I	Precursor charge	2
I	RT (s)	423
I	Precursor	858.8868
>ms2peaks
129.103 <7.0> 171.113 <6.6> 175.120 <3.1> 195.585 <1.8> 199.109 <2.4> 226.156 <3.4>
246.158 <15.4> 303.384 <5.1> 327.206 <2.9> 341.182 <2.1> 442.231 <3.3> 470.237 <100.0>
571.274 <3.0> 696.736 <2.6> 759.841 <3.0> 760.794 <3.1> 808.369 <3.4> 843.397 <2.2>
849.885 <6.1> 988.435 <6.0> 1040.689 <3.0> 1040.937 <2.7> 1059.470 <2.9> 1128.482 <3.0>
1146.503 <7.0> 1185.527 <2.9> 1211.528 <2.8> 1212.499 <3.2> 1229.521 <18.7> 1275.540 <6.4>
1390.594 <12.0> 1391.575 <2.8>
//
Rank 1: TPKDESANQEEP(+15.99)EAR
How sure: 75%
Precursor neutral mass: 1715.759 Da
Peak identities: a2+ = 171.113; y1+ = 175.120; b2+ = 199.109; internal PK = 226.156; y2+ = 246.158; b3+ = 327.206; internal PKD = 341.182; b4+ = 442.231; y4-H2O+ = 470.237; b5+ = 571.274; y13++ = 759.841; y14++ = 808.369; b8+ = 843.397; precursor-H2O++ = 849.885; y8+ = 988.435; y9+ = 1059.470; y10-H2O+ = 1128.482; y10+ = 1146.503; b11-H2O+ = 1211.528; b11-NH3+ = 1212.499; b11+ = 1229.521; y11+ = 1275.540; y12+ = 1390.594

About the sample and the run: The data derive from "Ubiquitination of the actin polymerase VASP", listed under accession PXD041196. The sample was prepared from Homo sapiens. Experimental condition: strain: HEK293; material: immunoprecipitated Myc-VASP gel band; genotype: overexpression of Myc-tagged human VASP; treatment: MG-132; dose: 10 µM; time: 1 h; extract: Myc immunoprecipitation. Proteolysis: trypsin. MS/MS on Q Exactive HF, fragmentation by HCD.